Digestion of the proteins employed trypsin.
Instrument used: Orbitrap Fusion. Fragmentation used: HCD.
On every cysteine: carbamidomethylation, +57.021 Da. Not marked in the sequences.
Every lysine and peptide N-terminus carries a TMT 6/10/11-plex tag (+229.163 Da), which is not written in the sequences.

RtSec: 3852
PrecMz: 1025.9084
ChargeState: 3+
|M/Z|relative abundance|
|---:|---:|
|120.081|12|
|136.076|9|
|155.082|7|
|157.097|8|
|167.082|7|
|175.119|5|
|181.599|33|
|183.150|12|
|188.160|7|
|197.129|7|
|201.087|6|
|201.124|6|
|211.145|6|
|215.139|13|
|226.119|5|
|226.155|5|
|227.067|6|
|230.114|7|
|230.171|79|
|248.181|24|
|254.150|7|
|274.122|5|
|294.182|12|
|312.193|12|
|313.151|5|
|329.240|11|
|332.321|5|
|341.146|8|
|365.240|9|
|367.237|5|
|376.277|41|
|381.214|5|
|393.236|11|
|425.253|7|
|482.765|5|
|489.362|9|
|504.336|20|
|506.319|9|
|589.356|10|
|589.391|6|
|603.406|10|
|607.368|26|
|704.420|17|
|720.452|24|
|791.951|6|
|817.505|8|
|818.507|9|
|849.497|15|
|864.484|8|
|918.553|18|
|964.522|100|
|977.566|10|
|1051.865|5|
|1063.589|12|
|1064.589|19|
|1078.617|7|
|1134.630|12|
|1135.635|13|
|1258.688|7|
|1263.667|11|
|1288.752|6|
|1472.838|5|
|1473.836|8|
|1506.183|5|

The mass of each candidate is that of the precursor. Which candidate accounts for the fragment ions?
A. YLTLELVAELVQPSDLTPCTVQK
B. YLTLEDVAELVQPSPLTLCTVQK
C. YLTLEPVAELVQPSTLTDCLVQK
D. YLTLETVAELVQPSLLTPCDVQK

The answer is B. How many b and y ions match? 9 for A, 17 for B, 8 for C and 9 for D.

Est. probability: 99%
Peaks accounted for: 136.08: Y immonium; 183.15: internal PL-28; 197.13: internal LT-18; 201.09: internal AE; 201.12: internal TV; 211.15: internal PL; 215.14: internal LT; 226.12: internal QP; 230.17: tag ion; 274.12: internal LC; 294.18: internal PLT-18; 312.19: internal PLT; 313.15: internal QPS; 365.24: a1; 376.28: y1; 393.24: b1; 504.34: y2; 506.32: b2; 589.36: b3-18; 603.41: y3; 607.37: b3; 720.45: b4; 791.95: y12-18^2; 849.50: b5; 864.48: y5; 964.52: b6; 977.57: y6; 1063.59: b7; 1078.62: y7; 1134.63: b8; 1135.64: b8 isotope; 1263.67: b9; 1288.75: y9; 1472.84: y11; 1473.84: y11 isotope